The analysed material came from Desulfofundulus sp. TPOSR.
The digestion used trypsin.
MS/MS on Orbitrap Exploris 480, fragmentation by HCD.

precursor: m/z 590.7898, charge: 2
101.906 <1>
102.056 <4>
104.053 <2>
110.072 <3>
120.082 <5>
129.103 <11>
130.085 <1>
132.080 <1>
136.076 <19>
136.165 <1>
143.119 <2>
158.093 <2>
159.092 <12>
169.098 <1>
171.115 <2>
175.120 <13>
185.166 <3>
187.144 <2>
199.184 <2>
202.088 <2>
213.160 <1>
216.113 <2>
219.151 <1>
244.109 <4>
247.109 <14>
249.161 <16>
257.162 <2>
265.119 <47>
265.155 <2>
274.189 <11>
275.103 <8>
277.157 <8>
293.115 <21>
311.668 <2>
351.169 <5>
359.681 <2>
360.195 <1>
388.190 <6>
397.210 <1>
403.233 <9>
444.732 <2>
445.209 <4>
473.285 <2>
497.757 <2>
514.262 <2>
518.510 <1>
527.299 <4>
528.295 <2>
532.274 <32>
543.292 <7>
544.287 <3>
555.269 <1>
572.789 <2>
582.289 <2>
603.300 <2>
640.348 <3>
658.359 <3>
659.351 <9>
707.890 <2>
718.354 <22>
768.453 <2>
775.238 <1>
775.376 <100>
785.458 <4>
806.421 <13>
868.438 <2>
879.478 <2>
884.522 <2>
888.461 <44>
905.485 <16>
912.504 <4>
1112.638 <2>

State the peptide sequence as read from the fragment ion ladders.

Taking the precursor at m/z 590.7898 with its charge of 2+, we get a neutral mass of 1179.565 Da.

Reading from the C-terminal end, the y series starts at water plus a proton (19.018):
y1 175.120: +156.102 = R
y2 274.189: +99.069 = V
y3 403.233: +129.044 = E
y4 532.274: +129.041 = E
y5 718.354: +186.080 = W
y6 775.376: +57.022 = G
y7 888.461: +113.085 = L/I
Whole peptide (MH+) minus the last y ion: 292.11 = a gap that may be E + Y (this step gives no order)

Putting the steps together: [gap 292.11]LGWEEVR. This is not a full sequence. L stands for leucine or isoleucine, which have the same mass.

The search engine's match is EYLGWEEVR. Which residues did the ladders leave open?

292.11 = EY (calculated 292.106)
Its calculated mass is 1179.556 Da, and the precursor gives 1179.565.

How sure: 0.99
Fragment ions: 175.120 [y1], 274.189 [y2], 403.233 [y3], 532.274 [y4], 718.354 [y5], 359.681 [y5^2], 775.376 [y6], 388.190 [y6^2], 888.461 [y7], 444.732 [y7^2], 293.115 [b2], 158.093 [y1-17], 257.162 [y2-17], 514.262 [y4-18], 351.169 [y5-17^2], 275.103 [b2-18], 445.209 [b4-18], 102.056 [a1], 265.119 [a2], 143.119 [int(LG-28)], 171.115 [int(LG)], 216.113 [int(GW-28)], 244.109 [int(GW)], 136.076 [Y immonium], 159.092 [W immonium]
Looks chimeric with: YIVFGEGQIR (2+, m/z 591.32): 277.157 [b2], 473.285 [y4], 659.351 [y6], 806.421 [y7], 905.485 [y8]